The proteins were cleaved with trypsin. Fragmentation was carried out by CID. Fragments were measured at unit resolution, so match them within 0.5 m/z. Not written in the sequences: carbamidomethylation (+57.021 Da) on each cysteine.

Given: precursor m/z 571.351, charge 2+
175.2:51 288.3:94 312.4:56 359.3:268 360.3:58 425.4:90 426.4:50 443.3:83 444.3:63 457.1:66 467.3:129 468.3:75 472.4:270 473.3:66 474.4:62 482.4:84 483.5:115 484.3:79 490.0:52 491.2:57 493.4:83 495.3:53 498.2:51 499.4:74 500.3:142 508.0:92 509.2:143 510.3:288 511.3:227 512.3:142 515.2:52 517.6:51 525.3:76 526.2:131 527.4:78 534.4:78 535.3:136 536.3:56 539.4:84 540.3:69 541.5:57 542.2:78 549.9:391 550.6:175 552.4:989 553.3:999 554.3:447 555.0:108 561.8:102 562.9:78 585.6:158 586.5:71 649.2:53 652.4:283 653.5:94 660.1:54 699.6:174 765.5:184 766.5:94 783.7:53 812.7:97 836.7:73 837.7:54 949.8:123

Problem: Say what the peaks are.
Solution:
mz,ion
175.2,y1
288.3,y2
359.3,y3
472.4,y4
585.6,y5
699.6,y6
443.3,b3
783.7,b6
425.4,b3-H2O
539.4,b4-H2O
652.4,b5-H2O
765.5,b6-H2O
836.7,b7-H2O
949.8,b8-H2O
360.3,y3 13C
473.3,y4 13C
586.5,y5 13C
653.5,b5-H2O 13C

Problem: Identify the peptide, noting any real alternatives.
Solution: [+42.0106]-MLRNLLALR
Probability correct: 99%
Alternative assignments: none

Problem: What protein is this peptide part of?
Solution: Cytochrome c oxidase subunit 7A2, mitochondrial (COX7A2, P14406), residues 1 to 9.